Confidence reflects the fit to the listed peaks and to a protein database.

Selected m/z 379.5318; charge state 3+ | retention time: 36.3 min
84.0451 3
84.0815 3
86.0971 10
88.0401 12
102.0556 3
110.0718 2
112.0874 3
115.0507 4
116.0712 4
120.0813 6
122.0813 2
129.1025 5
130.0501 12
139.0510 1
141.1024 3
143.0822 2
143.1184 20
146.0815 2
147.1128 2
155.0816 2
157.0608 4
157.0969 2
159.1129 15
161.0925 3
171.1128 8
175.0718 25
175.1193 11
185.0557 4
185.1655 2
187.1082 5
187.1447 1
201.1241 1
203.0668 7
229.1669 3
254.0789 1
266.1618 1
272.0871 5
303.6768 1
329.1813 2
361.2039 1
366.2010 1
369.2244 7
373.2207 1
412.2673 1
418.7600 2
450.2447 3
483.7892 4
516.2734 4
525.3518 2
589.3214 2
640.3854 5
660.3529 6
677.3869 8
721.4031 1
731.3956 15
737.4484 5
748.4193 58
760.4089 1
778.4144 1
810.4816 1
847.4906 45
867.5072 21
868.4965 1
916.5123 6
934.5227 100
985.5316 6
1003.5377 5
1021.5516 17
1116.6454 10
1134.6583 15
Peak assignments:
175.1193  y1
450.2447  y3
303.6768  y4(2+)
677.3869  y5
748.4193  y6
847.4906  y7
934.5227  y8
1021.5516  y9
203.0668  b2
589.3214  y4-17
660.3529  y5-17
731.3956  y6-17
366.2010  y6-17(2+)
916.5123  y8-18
1003.5377  y9-18
185.0557  b2-18
272.0871  b3-18
88.0401  a1
175.0718  a2
143.0822  int AA
159.1129  int SV-28
187.1082  int SV
329.1813  int SVAA
84.0451  imm. Q-17
112.0874  imm. R-17
120.0813  imm. F
Best match: DSSVAARFQR (firm)
Mods: none
Chemical formula: C47H77N17O16
Theoretical neutral mass: 1135.5734 Da
Intensity explained: 66%
Bonds covered: 8 of 9
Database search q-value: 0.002
Source protein: Cleavage and polyadenylation specificity factor subunit 5 (NUDT21, O43809)
Location: 57-66
Protein's organism: Homo sapiens
Measured neutral mass: 1135.574 Da
Order not shown by the fragments: F8-Q9
Likely interfering peptide: AVVGGLDIHKK, 3+, precursor 379.57. Ions: y1 147.1128, b2 171.1128, y3 412.2673, y4 525.3518, y7 810.4816, y8 867.5072

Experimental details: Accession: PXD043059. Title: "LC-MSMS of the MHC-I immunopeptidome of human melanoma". Sample source (organism): Homo sapiens. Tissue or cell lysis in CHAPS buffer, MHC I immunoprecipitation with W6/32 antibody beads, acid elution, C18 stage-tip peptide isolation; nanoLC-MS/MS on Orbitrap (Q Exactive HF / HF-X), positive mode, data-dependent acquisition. Recorded for this sample: extract: MHC class I immunoprecipitated peptides. The peptides went into the measurement without being digested by a protease.